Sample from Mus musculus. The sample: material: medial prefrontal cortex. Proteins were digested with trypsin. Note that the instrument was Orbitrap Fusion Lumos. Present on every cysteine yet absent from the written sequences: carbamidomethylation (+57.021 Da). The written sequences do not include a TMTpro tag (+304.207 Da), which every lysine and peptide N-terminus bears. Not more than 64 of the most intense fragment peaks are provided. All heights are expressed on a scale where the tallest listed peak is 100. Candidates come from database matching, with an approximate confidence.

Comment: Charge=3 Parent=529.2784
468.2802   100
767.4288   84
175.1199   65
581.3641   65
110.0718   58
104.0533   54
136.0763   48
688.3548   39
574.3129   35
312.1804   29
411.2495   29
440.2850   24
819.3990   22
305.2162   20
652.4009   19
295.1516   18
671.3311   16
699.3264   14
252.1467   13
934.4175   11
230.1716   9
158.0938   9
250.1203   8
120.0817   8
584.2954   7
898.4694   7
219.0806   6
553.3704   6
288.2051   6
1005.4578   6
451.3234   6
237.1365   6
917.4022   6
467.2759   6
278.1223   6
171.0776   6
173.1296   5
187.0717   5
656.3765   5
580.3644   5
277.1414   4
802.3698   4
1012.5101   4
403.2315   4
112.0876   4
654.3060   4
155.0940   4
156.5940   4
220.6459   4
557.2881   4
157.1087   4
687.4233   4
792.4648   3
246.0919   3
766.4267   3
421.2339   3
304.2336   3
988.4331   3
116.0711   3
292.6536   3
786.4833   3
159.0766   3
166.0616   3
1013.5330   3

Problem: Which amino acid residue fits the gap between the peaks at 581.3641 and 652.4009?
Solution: Difference 71.0368, in line with alanine (A) (residue mass 71.0371).

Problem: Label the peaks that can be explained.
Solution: 104.0533 -> Imm-M, 110.0718 -> Imm-H, 112.0876 -> Imm-R-NH3, 136.0763 -> Imm-Y, 156.5940 -> y2++, 157.1087 -> y1-H2O+, 158.0938 -> y1-NH3+, 159.0766 -> int AD-CO, 175.1199 -> y1+, 187.0717 -> int AD, 237.1365 -> int VH, 246.0919 -> int MN, 295.1516 -> y2-NH3+, 305.2162 -> whole tag, 312.1804 -> y2+, 411.2495 -> y3+, 440.2850 -> a1+, 468.2802 -> b1+, 553.3704 -> a2+, 557.2881 -> y4-NH3+, 574.3129 -> y4+, 581.3641 -> b2+, 652.4009 -> b3+, 671.3311 -> y5-NH3+, 688.3548 -> y5+, 767.4288 -> b4+, 802.3698 -> y6-NH3+, 819.3990 -> y6+, 898.4694 -> b5+, 917.4022 -> y7-NH3+, 934.4175 -> y7+, 988.4331 -> y8-NH3+, 1005.4578 -> y8+, 1012.5101 -> b6+

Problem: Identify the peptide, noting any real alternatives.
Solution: YLADMNYVHR
Confidence in the match: almost certain

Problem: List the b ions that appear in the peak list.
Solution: b1, b2, b3, b4, b5 and b6.